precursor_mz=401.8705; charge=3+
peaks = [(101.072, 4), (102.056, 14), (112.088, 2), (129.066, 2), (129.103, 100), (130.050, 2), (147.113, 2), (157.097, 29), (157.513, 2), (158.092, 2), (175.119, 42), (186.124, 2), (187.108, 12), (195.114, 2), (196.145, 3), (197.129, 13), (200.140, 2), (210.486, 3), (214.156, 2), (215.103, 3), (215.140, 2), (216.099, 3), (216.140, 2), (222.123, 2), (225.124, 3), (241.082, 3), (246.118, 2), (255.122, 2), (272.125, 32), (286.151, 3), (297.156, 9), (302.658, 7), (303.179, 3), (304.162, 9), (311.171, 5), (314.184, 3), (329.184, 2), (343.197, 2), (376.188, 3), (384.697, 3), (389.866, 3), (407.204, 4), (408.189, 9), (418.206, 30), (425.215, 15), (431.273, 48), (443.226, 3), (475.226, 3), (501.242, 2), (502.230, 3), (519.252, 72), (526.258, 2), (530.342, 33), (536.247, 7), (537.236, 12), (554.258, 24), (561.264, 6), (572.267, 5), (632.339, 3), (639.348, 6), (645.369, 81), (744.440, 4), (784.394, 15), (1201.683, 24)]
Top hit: EGKQEITNER
How sure: secure
Modifications: none | Molecular formula: C48H82N16O20 | Calculated monoisotopic mass: 1202.5891 Da | Precursor mass error: +0.4 ppm | Matched intensity: 34% | Backbone bonds with an ion: 6 of 9 | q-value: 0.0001 | Neutral mass: 1202.590 Da
Identified fragments: y1 (175.119), y2 (304.162), y3 (418.206), y4 (519.252), y5 (632.339), b4 (443.226), b5 (572.267), y1-NH3 (158.092), y2-H2O (286.151), y4-H2O (501.242), y4-NH3 (502.230), b3-H2O (297.156), b4-H2O (425.215), b5-H2O (554.258), b7-H2O^2+ (384.697), a1 (102.056), internal-ITN-H2O (311.171), internal-GKQ (314.184), internal-ITN (329.184), immonium Q (101.072), immonium R-NH3 (112.088)

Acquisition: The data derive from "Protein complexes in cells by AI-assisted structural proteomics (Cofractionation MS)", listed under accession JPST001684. The analysed material came from Bacillus subtilis subsp. subtilis str. 168. The sample: strain: 168. enzyme=trypsin. Mass spectrometer used: Q Exactive.